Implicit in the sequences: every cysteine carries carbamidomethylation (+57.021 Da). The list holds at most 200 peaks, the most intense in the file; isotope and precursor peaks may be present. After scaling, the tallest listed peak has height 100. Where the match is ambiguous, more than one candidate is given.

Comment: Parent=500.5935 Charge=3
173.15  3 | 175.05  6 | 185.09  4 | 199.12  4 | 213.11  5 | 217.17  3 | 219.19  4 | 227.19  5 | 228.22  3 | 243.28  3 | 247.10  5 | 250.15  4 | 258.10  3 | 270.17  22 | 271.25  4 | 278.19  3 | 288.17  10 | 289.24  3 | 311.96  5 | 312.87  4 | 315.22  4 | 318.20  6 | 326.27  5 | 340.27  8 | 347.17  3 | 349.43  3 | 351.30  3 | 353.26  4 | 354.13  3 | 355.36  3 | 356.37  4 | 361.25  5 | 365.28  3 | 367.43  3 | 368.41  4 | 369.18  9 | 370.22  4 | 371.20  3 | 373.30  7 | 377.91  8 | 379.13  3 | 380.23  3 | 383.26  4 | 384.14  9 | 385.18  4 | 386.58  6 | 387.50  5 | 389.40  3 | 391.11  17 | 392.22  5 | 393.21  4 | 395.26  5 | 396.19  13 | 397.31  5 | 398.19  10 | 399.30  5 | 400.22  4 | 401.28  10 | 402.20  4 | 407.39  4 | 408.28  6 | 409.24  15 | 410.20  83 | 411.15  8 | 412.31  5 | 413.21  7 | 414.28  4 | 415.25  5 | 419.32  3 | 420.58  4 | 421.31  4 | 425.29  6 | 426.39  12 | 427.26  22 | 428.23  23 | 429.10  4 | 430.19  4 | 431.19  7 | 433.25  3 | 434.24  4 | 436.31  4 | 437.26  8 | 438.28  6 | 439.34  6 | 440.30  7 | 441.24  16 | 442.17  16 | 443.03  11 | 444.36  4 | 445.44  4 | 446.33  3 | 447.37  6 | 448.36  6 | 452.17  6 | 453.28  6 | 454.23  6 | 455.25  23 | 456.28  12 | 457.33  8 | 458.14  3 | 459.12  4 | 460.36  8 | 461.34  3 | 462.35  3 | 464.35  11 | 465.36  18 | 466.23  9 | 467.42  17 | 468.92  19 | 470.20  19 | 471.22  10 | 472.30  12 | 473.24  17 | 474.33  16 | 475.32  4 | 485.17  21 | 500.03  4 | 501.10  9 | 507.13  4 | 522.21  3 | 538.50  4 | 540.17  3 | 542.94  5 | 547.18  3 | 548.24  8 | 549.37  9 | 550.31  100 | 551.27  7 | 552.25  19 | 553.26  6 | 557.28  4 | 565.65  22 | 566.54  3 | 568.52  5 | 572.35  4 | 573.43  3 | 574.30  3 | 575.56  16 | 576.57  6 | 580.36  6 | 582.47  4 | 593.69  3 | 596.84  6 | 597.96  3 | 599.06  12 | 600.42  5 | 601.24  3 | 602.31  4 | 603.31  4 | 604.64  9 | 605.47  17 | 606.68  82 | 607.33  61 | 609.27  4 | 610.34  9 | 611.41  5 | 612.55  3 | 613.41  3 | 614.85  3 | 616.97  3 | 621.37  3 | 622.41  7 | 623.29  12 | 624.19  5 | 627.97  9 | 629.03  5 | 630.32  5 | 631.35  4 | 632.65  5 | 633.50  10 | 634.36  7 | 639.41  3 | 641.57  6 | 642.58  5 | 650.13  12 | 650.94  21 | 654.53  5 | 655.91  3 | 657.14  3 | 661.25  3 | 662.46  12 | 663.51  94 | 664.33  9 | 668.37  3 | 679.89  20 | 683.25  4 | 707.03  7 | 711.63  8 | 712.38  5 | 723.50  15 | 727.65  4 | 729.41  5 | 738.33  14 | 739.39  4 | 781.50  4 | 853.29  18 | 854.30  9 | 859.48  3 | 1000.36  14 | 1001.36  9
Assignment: SSILVFDDAPHYK[+8.0142]
Estimated confidence: 0.99
Modified residues: a heavy SILAC label on K13; Elemental formula: C63[13C]6H102N14[15N]2O21; Calculated monoisotopic mass: 1498.7547 Da; Precursor error: +2.6 ppm; Matched intensity: 27%; Protein: Sacsin (SACS, Q9NZJ4); Protein's organism: Homo sapiens; Neutral mass: 1498.759 Da; Order not shown by the fragments: H11-K13
Fragment annotation:
y3	455.25
y4	552.25
y5	623.29
y6	738.33
y7	853.29
y7^2	427.26
y8	1000.36
y9^2	550.31
y10^2	606.68
y11^2	663.51
b2	175.05
b3	288.17
b4	401.28
b3-H2O	270.17
y4 iso1	553.26
y5 iso1	624.19
y6 iso1	739.39
y7 iso1	854.30
y8 iso1	1001.36

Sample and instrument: The sample analysed here came from Homo sapiens. Protease: trypsin. Mass spectrometer LTQ Orbitrap Velos, fragmentation CID. Fragment tolerance: 0.5 m/z.